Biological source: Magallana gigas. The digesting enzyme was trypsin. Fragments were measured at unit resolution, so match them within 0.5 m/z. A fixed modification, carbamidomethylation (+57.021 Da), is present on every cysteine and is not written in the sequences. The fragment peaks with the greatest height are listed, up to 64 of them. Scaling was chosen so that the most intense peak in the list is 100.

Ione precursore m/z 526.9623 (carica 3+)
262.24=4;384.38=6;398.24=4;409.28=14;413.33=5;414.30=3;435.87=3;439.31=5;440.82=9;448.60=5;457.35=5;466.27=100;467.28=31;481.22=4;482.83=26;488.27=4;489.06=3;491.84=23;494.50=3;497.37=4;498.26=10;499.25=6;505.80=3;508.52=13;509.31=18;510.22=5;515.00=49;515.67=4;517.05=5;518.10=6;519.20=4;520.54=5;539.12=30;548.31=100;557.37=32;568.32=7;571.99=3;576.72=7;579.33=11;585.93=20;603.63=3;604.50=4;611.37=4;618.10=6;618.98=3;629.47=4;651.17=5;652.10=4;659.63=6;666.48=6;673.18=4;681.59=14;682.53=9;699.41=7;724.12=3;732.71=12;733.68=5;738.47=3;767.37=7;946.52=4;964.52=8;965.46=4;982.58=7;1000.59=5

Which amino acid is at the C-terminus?
R (arginine).

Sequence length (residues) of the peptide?
The peptide has 14 residues.

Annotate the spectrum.
y2 262.24, y3 409.28, y4 466.27, y5 579.33, y6 666.48, y7 767.37, y7 2+ 384.38, y8 2+ 440.82, y9 2+ 497.37, y11 2+ 604.50, b6 699.41, b9 1000.59, b10 2+ 557.37, b11 2+ 585.93, b5-H2O 568.32, b9-H2O 982.58, b9-H2O 2+ 491.84, y10 2+ or b10-H2O 2+ 548.31, y4 iso1 467.28

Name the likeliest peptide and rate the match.
EELLTILTSLGFSR
Match confidence: very high, 99%